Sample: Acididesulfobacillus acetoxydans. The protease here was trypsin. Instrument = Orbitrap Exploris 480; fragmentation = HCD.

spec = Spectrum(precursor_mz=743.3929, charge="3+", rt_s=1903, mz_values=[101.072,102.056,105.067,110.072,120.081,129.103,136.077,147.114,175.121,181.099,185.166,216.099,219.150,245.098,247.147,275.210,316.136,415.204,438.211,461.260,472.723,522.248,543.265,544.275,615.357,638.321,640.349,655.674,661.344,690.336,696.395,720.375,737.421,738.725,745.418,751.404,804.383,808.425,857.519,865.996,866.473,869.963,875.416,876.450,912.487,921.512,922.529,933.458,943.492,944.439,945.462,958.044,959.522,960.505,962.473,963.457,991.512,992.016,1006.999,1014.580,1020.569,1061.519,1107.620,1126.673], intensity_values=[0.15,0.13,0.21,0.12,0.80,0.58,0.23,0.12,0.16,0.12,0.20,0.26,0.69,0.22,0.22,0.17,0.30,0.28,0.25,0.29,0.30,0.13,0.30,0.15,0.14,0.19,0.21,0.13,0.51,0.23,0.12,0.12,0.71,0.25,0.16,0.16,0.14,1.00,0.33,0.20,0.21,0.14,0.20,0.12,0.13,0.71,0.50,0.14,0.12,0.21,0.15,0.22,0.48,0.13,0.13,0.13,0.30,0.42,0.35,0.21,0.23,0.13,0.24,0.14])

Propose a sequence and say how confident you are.
VFPM[Oxidation]AVQFNASVIGLTM[Oxidation]DKK
ID confidence: 99%

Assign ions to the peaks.
y1 = 147.114, y2 = 275.210, y5 = 638.321, y6 = 751.404, y7 = 808.425, y8 = 921.512, y8^2 = 461.260, y9 = 1020.569, y10 = 1107.620, y13^2 = 720.375, y18^2 = 991.512, b2 = 247.147, b6 = 661.344, y1-H2O = 129.103, y8-CH4SO = 857.519, a2 = 219.150, PM[Oxidation]A internal = 316.136, PM[Oxidation]AV internal = 415.204, PM[Oxidation]AVQ internal = 543.265, PM[Oxidation]AVQF internal = 690.336, immonium Q = 101.072, immonium F = 120.081, y18^2 13C = 992.016

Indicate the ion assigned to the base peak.
The peak at m/z 808.425 belongs to y7, i.e. the last 7 residues (GLTMDKK), charge 1+.

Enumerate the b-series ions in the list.
b2 and b6.

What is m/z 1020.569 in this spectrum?
The ion observed at m/z 1020.569 is y9. It represents the last 9 residues (VIGLTMDKK), charge 1+.